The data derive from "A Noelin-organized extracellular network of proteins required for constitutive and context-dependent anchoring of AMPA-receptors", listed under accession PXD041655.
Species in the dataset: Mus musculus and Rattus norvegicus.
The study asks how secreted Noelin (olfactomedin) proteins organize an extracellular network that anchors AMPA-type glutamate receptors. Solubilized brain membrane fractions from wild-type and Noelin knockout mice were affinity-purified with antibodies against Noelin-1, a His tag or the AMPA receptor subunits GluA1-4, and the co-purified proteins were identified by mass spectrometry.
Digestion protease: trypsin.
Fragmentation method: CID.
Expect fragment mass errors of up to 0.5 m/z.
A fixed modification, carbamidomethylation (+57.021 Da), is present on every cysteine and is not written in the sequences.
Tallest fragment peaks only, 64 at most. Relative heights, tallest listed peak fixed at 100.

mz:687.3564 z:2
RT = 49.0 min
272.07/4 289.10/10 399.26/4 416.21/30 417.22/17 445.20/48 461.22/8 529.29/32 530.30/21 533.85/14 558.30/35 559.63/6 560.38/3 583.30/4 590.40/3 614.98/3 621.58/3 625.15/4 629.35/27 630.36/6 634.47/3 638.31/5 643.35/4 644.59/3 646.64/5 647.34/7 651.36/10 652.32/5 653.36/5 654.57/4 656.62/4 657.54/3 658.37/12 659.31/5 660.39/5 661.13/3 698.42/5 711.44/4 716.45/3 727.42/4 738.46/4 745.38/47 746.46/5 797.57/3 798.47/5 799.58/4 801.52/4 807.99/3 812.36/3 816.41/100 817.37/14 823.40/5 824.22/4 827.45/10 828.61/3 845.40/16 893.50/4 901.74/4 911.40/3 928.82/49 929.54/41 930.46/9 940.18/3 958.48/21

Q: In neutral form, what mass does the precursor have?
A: In daltons, 1372.698, from (m/z − 1.00728) × 2.

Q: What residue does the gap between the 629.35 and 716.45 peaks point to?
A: The observed gap, 87.10, agrees with the residue mass of serine (S), 87.03.

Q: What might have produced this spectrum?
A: [-17.0265]-QPVHLASELPSGR - very strong

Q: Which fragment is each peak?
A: y4+ (416.21), y5+ (529.29), y6+ (658.37), y7+ (745.38), y8+ (816.41), y9+ (929.54), y10++ (533.85), b4+ (445.20), b5+ (558.30), b6+ (629.35), b7+ (716.45), b8+ (845.40), b9+ (958.48), y4-NH3+ (399.26), y7-H2O+ (727.42), y8-H2O+ (798.47), y9-H2O+ (911.40), b7-H2O+ (698.42), b8-H2O+ (827.45), b6+ iso1 (630.36), y6+ iso1 (659.31), y7+ iso1 (746.46), y8-H2O+ iso1 (799.58), y8+ iso1 (817.37), b8-H2O+ iso1 (828.61), y9+ iso1 (930.46)